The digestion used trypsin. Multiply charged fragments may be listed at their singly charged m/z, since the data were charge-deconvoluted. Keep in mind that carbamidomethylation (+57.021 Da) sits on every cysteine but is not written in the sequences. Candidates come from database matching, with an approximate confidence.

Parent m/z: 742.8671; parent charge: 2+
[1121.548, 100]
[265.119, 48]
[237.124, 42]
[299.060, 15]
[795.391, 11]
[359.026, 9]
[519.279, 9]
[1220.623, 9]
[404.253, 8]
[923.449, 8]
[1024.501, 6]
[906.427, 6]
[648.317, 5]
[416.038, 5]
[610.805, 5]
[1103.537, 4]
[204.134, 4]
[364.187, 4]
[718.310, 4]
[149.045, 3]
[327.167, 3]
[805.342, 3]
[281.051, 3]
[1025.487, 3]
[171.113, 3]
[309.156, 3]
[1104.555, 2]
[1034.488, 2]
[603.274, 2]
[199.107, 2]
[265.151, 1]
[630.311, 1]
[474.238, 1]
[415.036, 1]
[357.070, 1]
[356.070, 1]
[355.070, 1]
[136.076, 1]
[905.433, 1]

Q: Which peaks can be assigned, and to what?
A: {"204.134": "y2 +GK", "404.253": "y4 +SL", "519.279": "y5 +N[Deamidated]", "648.317": "y6 +E", "795.391": "y7 +F", "923.449": "y8 +Q", "1024.501": "y9 +T", "1121.548": "y10 +P", "1220.623": "y11 +V", "610.805": "y11^2", "265.119": "b2 +TY", "364.187": "b3 +V", "630.311": "y6-H2O", "905.433": "y8-H2O", "906.427": "y8-NH3", "1103.537": "y10-H2O", "237.124": "a2", "171.113": "LG internal", "199.107": "PT internal", "309.156": "PTQ-H2O internal", "327.167": "PTQ internal", "474.238": "PTQF internal", "718.310": "PTQFEN[Deamidated] internal", "136.076": "Imm-Y"}

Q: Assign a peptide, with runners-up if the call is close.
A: TYVPTQFEN[Deamidated]SLGK
Estimated confidence: near certain, 99%

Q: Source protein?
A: Uncharacterized protein DDB_G0283357 isoform X1 (LOC118280276, A0A9R0E345, Spodoptera frugiperda), residues 678 to 690; the same sequence is also encoded elsewhere (other genes: 2).

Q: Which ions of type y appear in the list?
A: y2, y4, y5, y6, y7, y8, y9, y10 and y11.

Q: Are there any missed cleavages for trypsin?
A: Missed cleavages: none.

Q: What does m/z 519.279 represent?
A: m/z 519.279 is due to y5, that is, the last 5 residues (NSLGK), charge 1+.